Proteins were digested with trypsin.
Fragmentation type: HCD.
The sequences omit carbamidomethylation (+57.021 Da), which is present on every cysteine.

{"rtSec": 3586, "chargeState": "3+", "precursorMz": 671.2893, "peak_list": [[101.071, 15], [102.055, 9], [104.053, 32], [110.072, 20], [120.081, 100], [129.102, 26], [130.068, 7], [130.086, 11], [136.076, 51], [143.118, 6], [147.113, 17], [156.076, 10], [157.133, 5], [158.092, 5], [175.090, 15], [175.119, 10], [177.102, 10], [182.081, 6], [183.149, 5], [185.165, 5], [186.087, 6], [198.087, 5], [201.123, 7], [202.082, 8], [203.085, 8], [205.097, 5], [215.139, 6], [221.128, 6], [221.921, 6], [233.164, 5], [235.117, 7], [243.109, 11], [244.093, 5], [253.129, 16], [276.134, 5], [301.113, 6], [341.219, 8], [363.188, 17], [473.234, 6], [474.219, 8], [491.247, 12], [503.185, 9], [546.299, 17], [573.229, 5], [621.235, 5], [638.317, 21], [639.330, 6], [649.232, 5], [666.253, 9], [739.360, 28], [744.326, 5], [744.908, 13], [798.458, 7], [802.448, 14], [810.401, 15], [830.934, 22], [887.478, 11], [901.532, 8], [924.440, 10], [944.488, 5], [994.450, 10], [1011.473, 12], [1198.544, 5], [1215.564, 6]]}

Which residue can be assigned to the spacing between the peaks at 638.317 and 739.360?
The distance between the peaks is 101.043, which fits the residue mass of threonine (T), 101.048.

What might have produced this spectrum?
MAGNEYMGFSNATFQSEK
Confidence in the match: 99%
Alternative assignments: nothing close

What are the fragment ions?
101.071 [imm(Q)], 102.055 [imm(E)], 104.053 [imm(M)], 120.081 [imm(F)], 129.102 [y1-H2O], 130.068 [y2-NH3++], 130.086 [y1-NH3], 136.076 [imm(Y)], 147.113 [y1], 158.092 [internal-NA-CO], 175.090 [a2], 177.102 [internal-GF-CO], 186.087 [internal-NA], 202.082 [internal-SN], 203.085 [b2], 205.097 [internal-GF], 243.109 [internal-AGN], 244.093 [internal-NE], 276.134 [internal-FQ], 301.113 [internal-GNE], 363.188 [y3], 473.234 [y4-H2O], 474.219 [y4-NH3], 491.247 [y4], 503.185 [b5], 638.317 [y5], 649.232 [b6-NH3], 666.253 [b6], 739.360 [y6], 810.401 [y7], 924.440 [y8], 994.450 [y9-NH3], 1011.473 [y9], 1198.544 [y11-NH3], 1215.564 [y11]

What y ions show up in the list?
y1, y3, y4, y5, y6, y7, y8, y9 and y11.